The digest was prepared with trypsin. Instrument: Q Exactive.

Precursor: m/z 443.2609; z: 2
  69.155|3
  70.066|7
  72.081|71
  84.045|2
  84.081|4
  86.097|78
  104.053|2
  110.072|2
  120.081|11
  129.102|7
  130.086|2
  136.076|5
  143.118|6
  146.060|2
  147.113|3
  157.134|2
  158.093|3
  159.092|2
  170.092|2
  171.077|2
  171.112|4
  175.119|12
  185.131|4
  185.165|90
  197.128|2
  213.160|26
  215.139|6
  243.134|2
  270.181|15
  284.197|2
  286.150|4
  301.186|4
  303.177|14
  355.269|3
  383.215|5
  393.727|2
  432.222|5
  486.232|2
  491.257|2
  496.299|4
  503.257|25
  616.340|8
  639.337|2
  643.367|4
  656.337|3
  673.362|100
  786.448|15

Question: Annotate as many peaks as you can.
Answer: y1+ +R = 175.119, y2+ +Q = 303.177, y3+ +E = 432.222, y4+ +A = 503.257, y5+ +L = 616.340, y6+ +G = 673.362, y7+ +L = 786.448, y7++ = 393.727, b2+ +VL = 213.160, b3+ +G = 270.181, y1-NH3+ = 158.093, y2-NH3+ = 286.150, y4-NH3+ = 486.232, y6-NH3+ = 656.337, a2+ = 185.165, internal LG-CO = 143.118, internal LA-CO = 157.134, internal LG = 171.112, internal LA = 185.131, internal LGL = 284.197, Imm-V = 72.081, Imm-E-H2O = 84.045, Imm-L/I = 86.097

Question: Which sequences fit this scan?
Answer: VLGLAEQR
Confidence in the match: 99%

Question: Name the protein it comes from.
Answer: MoxR family ATPase (F7D13_00495, A0ABX6ED25, Methylocystis rosea), residues 77 to 84 (not unique: other genes encoding it, 1).

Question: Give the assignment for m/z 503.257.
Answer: m/z 503.257 represents y4+, namely the last 4 residues (AEQR), charge 1+.

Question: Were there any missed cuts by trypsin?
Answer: Count: 0.